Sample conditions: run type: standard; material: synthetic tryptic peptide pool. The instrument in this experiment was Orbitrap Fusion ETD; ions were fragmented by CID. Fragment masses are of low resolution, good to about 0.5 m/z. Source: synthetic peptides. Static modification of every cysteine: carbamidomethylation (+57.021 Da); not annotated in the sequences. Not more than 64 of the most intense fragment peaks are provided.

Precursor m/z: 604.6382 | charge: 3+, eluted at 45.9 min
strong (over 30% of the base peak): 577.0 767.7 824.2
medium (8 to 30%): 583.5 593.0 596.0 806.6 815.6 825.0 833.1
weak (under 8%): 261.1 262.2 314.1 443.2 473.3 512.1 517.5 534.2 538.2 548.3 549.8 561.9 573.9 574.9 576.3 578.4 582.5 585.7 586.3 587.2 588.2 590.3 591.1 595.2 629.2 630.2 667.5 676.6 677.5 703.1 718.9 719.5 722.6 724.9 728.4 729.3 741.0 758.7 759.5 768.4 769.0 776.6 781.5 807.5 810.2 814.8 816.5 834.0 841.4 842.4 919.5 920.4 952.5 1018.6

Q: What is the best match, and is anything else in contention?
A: EAMEWVIHKLNAEIE 0.99

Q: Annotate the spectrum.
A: y2 = 261.1; y10++ = 583.5; b5-H2O = 629.2; b6-H2O = 728.4; b6-H2O M+1 = 729.3; y12++ = 741.0; b13-H2O++ = 767.7; b13++ = 776.6; y13++ = 806.6; b14-H2O++ = 824.2; b14++ or y14-H2O++ = 833.1

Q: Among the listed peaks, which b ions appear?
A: b13.

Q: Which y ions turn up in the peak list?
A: y2, y10, y12 and y13.

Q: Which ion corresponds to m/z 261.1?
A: Peak m/z 261.1 -> y2: the last 2 residues (IE), charge 1+.